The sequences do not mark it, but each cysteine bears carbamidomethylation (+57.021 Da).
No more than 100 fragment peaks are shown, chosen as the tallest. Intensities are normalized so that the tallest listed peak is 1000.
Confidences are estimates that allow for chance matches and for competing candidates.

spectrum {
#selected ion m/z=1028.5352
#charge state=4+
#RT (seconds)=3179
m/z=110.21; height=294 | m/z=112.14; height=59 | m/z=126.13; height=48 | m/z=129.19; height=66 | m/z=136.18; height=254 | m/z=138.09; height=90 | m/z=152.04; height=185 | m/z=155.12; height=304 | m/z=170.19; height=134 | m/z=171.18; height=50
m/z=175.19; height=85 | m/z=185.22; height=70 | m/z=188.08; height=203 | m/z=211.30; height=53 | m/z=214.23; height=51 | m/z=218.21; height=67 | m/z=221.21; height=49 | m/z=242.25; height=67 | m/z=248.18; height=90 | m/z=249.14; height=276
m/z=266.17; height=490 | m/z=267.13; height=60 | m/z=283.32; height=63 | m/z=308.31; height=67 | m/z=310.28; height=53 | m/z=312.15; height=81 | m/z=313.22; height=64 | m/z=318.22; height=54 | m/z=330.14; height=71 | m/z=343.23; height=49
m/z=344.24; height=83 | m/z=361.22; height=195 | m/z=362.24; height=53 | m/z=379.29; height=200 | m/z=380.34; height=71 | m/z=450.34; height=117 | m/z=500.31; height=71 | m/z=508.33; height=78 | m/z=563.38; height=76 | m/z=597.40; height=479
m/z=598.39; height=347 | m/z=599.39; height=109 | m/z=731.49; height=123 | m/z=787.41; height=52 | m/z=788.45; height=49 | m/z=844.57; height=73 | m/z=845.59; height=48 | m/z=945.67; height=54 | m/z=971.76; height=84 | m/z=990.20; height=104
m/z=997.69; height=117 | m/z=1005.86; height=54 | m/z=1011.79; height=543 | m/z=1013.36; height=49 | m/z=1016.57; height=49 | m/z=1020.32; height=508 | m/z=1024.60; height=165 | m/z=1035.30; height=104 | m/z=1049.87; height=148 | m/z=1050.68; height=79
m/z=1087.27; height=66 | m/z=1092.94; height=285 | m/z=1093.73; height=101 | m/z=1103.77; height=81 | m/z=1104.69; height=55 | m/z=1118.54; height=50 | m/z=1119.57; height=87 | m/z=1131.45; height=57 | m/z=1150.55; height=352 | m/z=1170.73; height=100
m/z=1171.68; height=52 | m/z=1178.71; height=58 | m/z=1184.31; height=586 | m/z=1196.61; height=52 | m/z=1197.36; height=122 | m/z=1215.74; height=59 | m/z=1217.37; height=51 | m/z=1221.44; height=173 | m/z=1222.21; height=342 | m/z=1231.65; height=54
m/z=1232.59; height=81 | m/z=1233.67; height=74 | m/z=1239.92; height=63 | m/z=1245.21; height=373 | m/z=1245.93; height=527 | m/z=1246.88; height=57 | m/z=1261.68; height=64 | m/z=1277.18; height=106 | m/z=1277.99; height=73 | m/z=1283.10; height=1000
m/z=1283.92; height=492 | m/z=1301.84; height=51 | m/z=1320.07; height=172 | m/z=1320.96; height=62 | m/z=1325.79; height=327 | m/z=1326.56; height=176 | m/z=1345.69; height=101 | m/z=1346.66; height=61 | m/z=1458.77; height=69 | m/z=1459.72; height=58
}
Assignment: HQLALTGDEDRLQLEWHQALLRGEMPQTIGGGIGQSR
Chance of being right: 90%
PTMs: none
Calculated monoisotopic mass: 4110.0817 Da
Mass error: +7.3 ppm
Matched intensity: 34%
Bond coverage: 16 of 36
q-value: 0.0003
Neutral mass: 4110.112 Da
Stretches of unproven order: T6-D8, D10-E15, Q18-E24, P26-Q27, G30-S36
Annotation:
175.19 y1
731.49 y8
844.57 y9
945.67 y10
1170.73 y12
1301.84 y13
1035.30 y20(2+)
1103.77 y21(2+)
1196.61 y22(2+)
1049.87 y28(3+)
1092.94 y29(3+)
1221.44 y33(3+)
1245.21 y34(3+)
1283.10 y35(3+)
1325.79 y36(3+)
266.17 b2
379.29 b3
450.34 b4
563.38 b5
248.18 b2-18
249.14 b2-17
361.22 b3-18 or b7(2+)
110.21 Imm-H
380.34 b3 M+1
845.59 y9 M+1
1171.68 y12 M+1

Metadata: The sample under study is from Escherichia coli. Sample details: material: cell pellet; medium: Mueller-Hinton II broth; time: overnight culture. The enzyme used for digestion was trypsin. Instrument used: Orbitrap Fusion Lumos. Fragmentation used: HCD. Fragment m/z values are accurate only to about 0.5.